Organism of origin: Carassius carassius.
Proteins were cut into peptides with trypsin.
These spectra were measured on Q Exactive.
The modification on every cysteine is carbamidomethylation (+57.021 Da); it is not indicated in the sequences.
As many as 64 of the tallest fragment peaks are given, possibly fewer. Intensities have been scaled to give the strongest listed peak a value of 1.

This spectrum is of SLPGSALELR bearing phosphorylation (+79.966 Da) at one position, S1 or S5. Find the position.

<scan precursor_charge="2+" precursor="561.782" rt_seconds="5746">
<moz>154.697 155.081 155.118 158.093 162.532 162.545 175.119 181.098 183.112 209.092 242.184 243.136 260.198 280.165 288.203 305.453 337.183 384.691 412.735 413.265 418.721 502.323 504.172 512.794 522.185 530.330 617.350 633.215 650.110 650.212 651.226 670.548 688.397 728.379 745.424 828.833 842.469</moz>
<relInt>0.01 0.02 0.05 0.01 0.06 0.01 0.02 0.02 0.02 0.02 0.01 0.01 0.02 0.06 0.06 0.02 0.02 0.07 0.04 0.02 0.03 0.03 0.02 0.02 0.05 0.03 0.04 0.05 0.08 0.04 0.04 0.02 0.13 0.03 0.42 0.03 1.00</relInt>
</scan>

y6 at 688.397, y7 at 745.424 and y8 at 842.469 can be matched with the modification on S1, but not with it on S5. S[Phospho]LPGSALELR, with S1 as the site.

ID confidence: 99%
Peak identities:
* 842.469 = y8
* 745.424 = y7
* 688.397 = y6
* 280.165 = b3-H3PO4
* 288.203 = y2
* 412.735 = y8-H2O^2
* 530.330 = y4
* 512.794 = p-H3PO4^2
* 183.112 = b2-H3PO4
* 337.183 = b4-H3PO4
* 175.119 = y1
* 155.081 = internal PG
* 158.093 = y1-NH3